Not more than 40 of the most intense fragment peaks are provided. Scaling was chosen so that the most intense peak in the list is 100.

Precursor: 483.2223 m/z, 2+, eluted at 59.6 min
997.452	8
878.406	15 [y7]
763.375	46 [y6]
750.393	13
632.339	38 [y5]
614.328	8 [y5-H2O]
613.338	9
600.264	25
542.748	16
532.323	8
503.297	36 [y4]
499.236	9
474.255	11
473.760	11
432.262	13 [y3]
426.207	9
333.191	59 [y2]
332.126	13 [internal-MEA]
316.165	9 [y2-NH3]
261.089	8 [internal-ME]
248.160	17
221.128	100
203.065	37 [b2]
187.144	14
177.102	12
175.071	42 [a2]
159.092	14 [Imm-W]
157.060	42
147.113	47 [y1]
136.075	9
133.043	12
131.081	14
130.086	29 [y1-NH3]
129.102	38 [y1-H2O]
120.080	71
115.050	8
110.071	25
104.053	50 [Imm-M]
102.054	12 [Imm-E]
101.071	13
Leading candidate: SDMEAVWK 0.99
Mods: none; Elemental formula: C42H64N10O14S; Theoretical neutral mass: 964.4324 Da; Mass error: -2.5 ppm; Share of listed intensity explained: 53%; Stretches of unproven order: none

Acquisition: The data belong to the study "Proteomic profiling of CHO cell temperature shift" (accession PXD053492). Sample from Cricetulus griseus. Recorded for this sample: strain: CHO-K1 (monoclonal antibody producing); material: cells; medium: SFM-II; treatment: temperature shift to 31 °C. Protein cleavage by trypsin. The mass spectrometer used was Orbitrap Eclipse, with HCD as the fragmentation method.